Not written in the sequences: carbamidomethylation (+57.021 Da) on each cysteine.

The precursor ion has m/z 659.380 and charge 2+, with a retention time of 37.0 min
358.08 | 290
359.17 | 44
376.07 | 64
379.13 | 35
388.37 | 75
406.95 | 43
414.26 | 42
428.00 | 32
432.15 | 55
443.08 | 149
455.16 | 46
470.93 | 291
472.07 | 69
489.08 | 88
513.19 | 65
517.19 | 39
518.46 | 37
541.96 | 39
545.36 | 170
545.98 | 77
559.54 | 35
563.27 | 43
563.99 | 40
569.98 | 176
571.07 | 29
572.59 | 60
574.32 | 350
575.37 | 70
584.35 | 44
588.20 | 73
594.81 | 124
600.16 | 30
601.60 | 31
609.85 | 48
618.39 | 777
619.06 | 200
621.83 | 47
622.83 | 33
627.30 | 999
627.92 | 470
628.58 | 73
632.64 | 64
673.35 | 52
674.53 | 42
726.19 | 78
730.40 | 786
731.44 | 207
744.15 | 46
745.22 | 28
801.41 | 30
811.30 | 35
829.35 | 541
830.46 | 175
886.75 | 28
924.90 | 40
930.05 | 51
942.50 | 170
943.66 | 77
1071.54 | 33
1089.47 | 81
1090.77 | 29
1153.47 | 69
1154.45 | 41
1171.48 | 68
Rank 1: EVM(+15.99)IVGVGEKIK - 99%
Modifications: oxidation on M3; Elemental formula: C58H104N14O18S; Calculated mass: 1316.7374 Da; Bonds covered: 9 of 11; Protein: ATP synthase F(1) complex subunit gamma, mitochondrial (Atp5f1c, Q91VR2); Protein positions: 127-138; Observed mass: 1316.745 Da
Annotated peaks: 388.37 y3; 517.19 y4; 574.32 y5; 673.35 y6; 730.40 y7; 829.35 y8; 942.50 y9; 1089.47 y10; 545.36 y10++; 594.81 y11++; 376.07 b3; 489.08 b4; 588.20 b5; 801.41 b8; 1071.54 y10-H2O; 358.08 b3-H2O; 569.98 b5-H2O; 627.30 b6-H2O; 1153.47 b11-H2O; 359.17 b3-H2O M+1; 571.07 b5-H2O M+1; 575.37 y5 M+1; 731.44 y7 M+1; 830.46 y8 M+1; 943.66 y9 M+1

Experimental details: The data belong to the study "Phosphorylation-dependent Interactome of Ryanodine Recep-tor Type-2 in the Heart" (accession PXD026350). The sample was taken from Mus musculus. Digested with trypsin. Run on LTQ Orbitrap Discovery, fragmented with CID. Fragment m/z values are accurate only to about 0.5.